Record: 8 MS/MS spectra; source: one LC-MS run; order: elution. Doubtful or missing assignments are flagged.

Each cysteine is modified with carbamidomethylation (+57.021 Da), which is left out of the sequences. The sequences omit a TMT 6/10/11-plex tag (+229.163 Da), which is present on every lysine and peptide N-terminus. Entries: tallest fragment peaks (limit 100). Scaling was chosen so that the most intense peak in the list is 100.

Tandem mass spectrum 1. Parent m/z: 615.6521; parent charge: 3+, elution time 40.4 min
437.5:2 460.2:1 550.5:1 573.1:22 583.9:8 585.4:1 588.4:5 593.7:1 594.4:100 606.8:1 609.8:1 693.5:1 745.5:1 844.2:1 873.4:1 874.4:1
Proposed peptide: DDNM(+15.99)FQIGKM(+15.99)R
Estimated confidence: 0.60
What each peak is: 583.9 b8^2+

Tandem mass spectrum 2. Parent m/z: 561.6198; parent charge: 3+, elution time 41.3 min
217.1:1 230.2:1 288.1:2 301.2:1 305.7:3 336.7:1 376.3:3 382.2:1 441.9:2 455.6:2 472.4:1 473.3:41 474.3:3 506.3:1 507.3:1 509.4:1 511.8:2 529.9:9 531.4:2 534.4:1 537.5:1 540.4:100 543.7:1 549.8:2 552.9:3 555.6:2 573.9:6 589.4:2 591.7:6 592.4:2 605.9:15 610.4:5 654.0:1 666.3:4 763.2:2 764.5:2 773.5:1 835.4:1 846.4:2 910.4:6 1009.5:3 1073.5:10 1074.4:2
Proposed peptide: M(+15.99)ECPFYHPK
Estimated confidence: 0.99
What each peak is: 305.7 y3^2+; 376.3 y1; 473.3 y2; 474.3 y2 isotope; 555.6 precursor-H2O^3+; 605.9 b7^2+; 610.4 y3; 666.3 b3; 763.2 b4; 773.5 y4; 910.4 b5; 1073.5 b6; 1074.4 b6 isotope

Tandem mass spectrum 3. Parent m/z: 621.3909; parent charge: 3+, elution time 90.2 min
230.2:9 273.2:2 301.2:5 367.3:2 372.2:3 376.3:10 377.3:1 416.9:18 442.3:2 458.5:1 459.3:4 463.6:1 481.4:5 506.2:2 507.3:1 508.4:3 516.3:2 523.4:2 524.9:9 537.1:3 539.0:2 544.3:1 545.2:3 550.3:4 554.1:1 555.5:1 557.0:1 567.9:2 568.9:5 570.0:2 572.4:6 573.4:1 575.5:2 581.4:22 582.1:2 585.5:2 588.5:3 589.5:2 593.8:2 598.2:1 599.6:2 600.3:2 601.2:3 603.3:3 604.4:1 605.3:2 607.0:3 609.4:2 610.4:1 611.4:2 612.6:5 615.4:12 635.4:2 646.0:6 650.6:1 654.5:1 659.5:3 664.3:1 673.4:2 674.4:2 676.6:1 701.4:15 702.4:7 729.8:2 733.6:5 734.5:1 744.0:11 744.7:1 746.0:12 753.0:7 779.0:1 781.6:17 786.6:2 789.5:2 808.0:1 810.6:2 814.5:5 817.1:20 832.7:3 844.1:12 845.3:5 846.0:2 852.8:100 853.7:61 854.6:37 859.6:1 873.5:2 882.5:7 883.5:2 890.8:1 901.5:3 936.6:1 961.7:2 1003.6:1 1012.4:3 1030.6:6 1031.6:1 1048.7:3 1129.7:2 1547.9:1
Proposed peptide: AASLELSEVKK
Estimated confidence: 0.99
What each peak is: 230.2 b3^2+; 301.2 b1; 367.3 y2^2+; 372.2 b2; 376.3 y1; 377.3 y1 isotope; 416.9 y3^2+; 459.3 b3; 481.4 y4^2+; 524.9 y5^2+; 581.4 y6^2+; 615.4 precursor-H2O^3+; 646.0 y7^2+; 701.4 b5; 733.6 y2; 734.5 y2 isotope; 744.0 b10^2+; 746.0 y9^2+; 781.6 y10^2+; 814.5 b6; 832.7 y3; 901.5 b7; 1030.6 b8; 1031.6 b8 isotope; 1048.7 y5; 1129.7 b9

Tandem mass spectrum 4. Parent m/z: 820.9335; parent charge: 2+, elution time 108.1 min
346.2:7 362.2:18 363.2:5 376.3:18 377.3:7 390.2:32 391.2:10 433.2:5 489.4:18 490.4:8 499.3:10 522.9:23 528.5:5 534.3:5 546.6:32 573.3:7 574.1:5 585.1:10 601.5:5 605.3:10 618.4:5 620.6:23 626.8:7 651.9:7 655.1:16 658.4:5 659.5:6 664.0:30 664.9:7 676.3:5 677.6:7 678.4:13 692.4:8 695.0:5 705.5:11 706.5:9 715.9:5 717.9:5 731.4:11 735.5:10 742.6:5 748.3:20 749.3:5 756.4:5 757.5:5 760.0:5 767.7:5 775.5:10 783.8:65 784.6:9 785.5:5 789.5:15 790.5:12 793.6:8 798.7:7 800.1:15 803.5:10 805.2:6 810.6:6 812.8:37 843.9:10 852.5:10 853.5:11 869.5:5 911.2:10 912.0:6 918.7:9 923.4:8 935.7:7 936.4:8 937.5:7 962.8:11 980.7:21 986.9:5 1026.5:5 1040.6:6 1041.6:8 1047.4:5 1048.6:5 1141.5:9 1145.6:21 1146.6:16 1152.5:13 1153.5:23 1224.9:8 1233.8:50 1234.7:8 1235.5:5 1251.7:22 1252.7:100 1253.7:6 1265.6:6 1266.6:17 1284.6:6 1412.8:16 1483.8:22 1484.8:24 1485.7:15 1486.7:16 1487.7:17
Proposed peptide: CPNGMFSEIK
Estimated confidence: 0.99
What each peak is: 362.2 a1; 376.3 y1; 390.2 b1; 391.2 b1 isotope; 489.4 y2; 573.3 a3; 618.4 y3; 658.4 b4; 705.5 y4; 789.5 b5; 812.8 precursor-NH3^2+; 852.5 y5; 936.4 b6; 1040.6 y7; 1152.5 b8; 1251.7 y9; 1265.6 b9

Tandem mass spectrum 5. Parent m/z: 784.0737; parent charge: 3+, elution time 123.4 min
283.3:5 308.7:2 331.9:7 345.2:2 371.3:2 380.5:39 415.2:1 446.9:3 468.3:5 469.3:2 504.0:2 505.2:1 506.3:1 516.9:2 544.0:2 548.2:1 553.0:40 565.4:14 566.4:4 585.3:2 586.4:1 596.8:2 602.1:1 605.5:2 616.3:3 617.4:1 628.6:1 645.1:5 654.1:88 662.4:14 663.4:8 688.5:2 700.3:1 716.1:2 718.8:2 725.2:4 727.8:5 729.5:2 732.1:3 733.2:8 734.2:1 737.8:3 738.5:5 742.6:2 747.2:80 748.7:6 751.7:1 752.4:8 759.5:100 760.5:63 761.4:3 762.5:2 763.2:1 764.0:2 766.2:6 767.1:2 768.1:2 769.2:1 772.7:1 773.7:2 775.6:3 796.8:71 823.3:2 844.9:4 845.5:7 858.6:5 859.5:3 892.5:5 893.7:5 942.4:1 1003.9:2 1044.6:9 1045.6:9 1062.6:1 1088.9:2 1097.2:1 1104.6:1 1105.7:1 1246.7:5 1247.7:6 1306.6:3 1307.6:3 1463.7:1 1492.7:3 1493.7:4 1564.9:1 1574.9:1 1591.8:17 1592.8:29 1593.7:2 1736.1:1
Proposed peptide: DRDLYPDSDWVPPPPPVR
Estimated confidence: 0.99
What each peak is: 283.3 y5^2+; 331.9 y6^2+; 380.5 y7^2+; 446.9 b5^2+; 468.3 y4; 469.3 y4 isotope; 553.0 b7^2+; 565.4 y5; 566.4 y5 isotope; 616.3 b3; 617.4 b3 isotope; 654.1 b9^2+; 662.4 y6; 663.4 y6 isotope; 729.5 b4; 737.8 b10-H2O^2+; 747.2 b10^2+; 759.5 y7; 760.5 y7 isotope; 796.8 b11^2+; 844.9 b12^2+; 858.6 y8; 859.5 y8 isotope; 892.5 b5; 893.7 b13^2+; 1044.6 y9; 1088.9 b17^2+; 1246.7 y11; 1306.6 b9; 1307.6 b9 isotope; 1492.7 b10; 1591.8 b11

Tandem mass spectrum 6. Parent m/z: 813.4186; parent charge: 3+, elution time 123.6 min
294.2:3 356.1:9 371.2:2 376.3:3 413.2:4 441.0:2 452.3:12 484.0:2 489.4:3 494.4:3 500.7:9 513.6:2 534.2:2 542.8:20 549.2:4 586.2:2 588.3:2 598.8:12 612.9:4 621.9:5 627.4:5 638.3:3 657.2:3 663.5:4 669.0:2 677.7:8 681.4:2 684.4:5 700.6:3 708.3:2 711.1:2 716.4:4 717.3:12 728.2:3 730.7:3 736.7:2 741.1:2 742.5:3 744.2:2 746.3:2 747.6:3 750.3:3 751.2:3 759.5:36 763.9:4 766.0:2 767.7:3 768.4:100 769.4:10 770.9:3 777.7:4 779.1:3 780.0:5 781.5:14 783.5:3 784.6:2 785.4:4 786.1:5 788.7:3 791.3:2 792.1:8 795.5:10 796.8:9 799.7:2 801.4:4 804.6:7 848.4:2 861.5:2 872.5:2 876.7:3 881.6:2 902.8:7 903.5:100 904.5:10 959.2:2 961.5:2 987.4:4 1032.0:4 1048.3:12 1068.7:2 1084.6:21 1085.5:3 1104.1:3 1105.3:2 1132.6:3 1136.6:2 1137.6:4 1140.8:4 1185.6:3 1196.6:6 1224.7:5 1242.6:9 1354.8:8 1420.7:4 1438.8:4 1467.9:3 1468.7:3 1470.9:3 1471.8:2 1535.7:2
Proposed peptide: ISSEAWPPVGTPPSSESEPVR
Estimated confidence: 0.99
What each peak is: 294.2 y5^2+; 371.2 y3; 452.3 b6^2+; 489.4 a3; 500.7 b7^2+; 542.8 y10^2+; 598.8 b9^2+; 621.9 y12^2+; 627.4 b10^2+; 677.7 b11^2+; 716.4 y6; 717.3 b5 or b12-H2O^2+; 759.5 y15-H2O^2+; 768.4 y15^2+; 785.4 y7-H2O; 861.5 y16^2+; 903.5 b6; 904.5 b6 isotope; 987.4 y9; 1048.3 y20^2+; 1084.6 y10; 1085.5 y10 isotope; 1132.6 b20^2+; 1185.6 y11; 1196.6 b9; 1224.7 y12-H2O; 1242.6 y12; 1354.8 b11; 1420.7 y14-H2O; 1438.8 y14

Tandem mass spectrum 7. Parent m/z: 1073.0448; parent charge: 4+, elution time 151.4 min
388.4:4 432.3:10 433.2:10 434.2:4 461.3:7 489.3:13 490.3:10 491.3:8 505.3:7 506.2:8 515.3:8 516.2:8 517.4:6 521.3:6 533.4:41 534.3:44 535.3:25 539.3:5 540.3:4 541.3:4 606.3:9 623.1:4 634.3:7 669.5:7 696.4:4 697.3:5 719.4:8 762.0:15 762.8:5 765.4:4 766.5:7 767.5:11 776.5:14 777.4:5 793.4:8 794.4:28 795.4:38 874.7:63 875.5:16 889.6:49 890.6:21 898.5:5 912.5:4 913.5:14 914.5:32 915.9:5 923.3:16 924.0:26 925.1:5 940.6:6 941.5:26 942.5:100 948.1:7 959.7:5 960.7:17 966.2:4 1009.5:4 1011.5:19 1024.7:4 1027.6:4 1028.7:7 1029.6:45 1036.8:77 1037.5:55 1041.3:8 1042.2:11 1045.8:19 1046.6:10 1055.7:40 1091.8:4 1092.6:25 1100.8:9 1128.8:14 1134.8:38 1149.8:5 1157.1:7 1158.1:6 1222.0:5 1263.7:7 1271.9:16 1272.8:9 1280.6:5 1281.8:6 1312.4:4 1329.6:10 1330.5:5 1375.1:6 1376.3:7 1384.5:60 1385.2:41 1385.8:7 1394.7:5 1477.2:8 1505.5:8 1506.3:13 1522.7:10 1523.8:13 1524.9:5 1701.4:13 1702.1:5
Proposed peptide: AYAALGLPYMNQPQTQLQPQVPGQQPAQPQTHQQM(+15.99)R
Estimated confidence: 0.98
What each peak is: 432.3 y3-H2O; 433.2 y3-NH3; 521.3 y8^2+; 606.3 b4; 719.4 b5; 762.0 b12^2+; 776.5 b6; 777.4 b6 isotope; 874.7 y15^2+ or b14^2+; 889.6 b7; 890.6 b7 isotope; 923.3 y24^3+; 924.0 y16^2+; 1036.8 y18^2+; 1041.3 y8; 1045.8 b17^2+; 1100.8 y19^2+ or b18-H2O^2+; 1157.1 y20^2+; 1271.9 b21^2+ or y22^2+; 1280.6 b10; 1384.5 y24^2+; 1394.7 b11; 1477.2 b25^2+; 1505.5 y26^2+; 1522.7 b12

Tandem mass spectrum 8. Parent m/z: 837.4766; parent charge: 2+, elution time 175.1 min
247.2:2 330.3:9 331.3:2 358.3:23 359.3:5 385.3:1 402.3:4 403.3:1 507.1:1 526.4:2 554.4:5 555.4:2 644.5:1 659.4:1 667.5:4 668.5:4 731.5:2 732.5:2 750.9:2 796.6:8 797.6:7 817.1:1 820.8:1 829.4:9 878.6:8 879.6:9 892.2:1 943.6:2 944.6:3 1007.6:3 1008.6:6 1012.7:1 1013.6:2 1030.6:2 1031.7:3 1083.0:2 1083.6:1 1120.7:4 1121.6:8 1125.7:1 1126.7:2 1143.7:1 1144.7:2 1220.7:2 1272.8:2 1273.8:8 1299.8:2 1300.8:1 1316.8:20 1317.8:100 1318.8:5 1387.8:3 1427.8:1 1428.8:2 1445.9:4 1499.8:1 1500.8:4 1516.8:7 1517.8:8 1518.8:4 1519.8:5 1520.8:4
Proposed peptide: QPVLEFSLENLR
Estimated confidence: 0.99
What each peak is: 330.3 a1; 358.3 b1; 359.3 b1 isotope; 402.3 y3; 403.3 y3 isotope; 526.4 a3; 554.4 b3; 644.5 y5; 667.5 b4; 731.5 y6; 796.6 b5; 829.4 precursor-NH3^2+; 878.6 y7; 943.6 b6; 1007.6 y8; 1012.7 b7-H2O; 1013.6 b7-NH3; 1030.6 b7; 1120.7 y9; 1125.7 b8-H2O; 1143.7 b8; 1272.8 b9; 1316.8 y11

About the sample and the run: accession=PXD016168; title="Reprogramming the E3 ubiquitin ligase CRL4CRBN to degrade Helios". The sample originates from Homo sapiens. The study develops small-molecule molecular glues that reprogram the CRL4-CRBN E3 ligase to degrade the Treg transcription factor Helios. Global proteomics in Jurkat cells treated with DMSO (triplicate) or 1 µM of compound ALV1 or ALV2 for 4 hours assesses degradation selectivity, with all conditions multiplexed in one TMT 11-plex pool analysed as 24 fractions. Recorded for this sample: run type: fraction series; strain: Jurkat; material: cells; health: T-cell acute lymphoblastic leukemia cell line; time: 4 hours; tmt channels: vehicle (DMSO) x3, ALV1 1 µM, ALV2 1 µM; fraction: 7. The protease used was trypsin. MS instrument: Orbitrap Fusion Lumos | fragmentation: CID. Expect fragment mass errors of up to 0.5 m/z.